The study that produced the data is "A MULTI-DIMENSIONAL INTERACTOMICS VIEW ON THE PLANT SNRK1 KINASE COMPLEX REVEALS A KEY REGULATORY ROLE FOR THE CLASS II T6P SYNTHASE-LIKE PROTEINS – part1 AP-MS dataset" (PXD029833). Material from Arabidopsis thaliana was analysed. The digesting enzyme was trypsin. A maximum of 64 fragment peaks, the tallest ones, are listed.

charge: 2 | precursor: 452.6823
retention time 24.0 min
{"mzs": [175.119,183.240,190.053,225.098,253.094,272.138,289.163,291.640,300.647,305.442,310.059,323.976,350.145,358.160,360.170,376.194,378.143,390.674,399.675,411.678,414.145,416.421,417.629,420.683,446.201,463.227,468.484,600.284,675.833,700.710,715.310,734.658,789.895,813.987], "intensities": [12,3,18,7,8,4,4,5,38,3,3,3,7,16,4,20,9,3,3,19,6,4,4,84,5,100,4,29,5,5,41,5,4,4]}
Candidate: (ac)-M(ox)DHSSNR, 99%
Modifications: acetylation on the N-terminus and oxidation on M1; Formula: C33H53N13O15S; Error: -0.5 ppm; Explained intensity: 83%; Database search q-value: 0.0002
Labelled peaks: 175.119 is y(1) | 190.053 is b(1) | 225.098 is internal-HS | 253.094 is internal-DH | 272.138 is y(2)-NH3 | 289.163 is y(2) | 291.640 is y(5)-H2O^2+ | 300.647 is y(5)^2+ | 358.160 is y(6)^2+ | 376.194 is y(3) | 378.143 is b(3)-CH4SO | 414.145 is a(3) | 420.683 is precursor-CH4SO^2+ | 446.201 is y(4)-NH3 | 463.227 is y(4) | 600.284 is y(5) | 715.310 is y(6)